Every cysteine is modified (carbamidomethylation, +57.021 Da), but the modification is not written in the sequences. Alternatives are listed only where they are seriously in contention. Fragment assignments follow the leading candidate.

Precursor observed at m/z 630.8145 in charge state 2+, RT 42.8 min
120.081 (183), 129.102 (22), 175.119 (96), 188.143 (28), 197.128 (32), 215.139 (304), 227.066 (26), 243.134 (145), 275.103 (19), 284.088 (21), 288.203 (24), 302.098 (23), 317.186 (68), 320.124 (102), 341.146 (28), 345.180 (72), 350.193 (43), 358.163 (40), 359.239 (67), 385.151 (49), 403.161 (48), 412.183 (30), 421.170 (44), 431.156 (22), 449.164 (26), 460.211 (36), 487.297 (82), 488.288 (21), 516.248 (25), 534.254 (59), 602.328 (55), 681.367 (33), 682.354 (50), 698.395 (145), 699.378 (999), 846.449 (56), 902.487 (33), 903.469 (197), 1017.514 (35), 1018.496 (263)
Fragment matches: 175.12 (y1) | 288.20 (y2) | 359.24 (y3) | 487.30 (y4) | 602.33 (y5) | 699.38 (y6) | 350.19 (y6++) | 846.45 (y7) | 903.47 (y8) | 1018.50 (y9) | 243.13 (b2) | 358.16 (b3) | 682.35 (y6-NH3) | 215.14 (a2) | 284.09 (internal EDG-H2O) | 302.10 (internal EDG) | 320.12 (internal DGF) | 341.15 (internal PN[Deamidated]Q) | 412.18 (internal PN[Deamidated]QA) | 449.16 (internal EDGF) | 120.08 (F immonium)
Proposed sequence: LEDGFPN[Deamidated]QALR (confidence 0.75); LEDGFPNQ[Deamidated]ALR (confidence 0.25)
Species: Homo sapiens; Measured neutral mass: 1259.614 Da

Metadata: The sample analysed here came from Homo sapiens. Peptides were produced with trypsin as the protease. Which fragmentation method? HCD.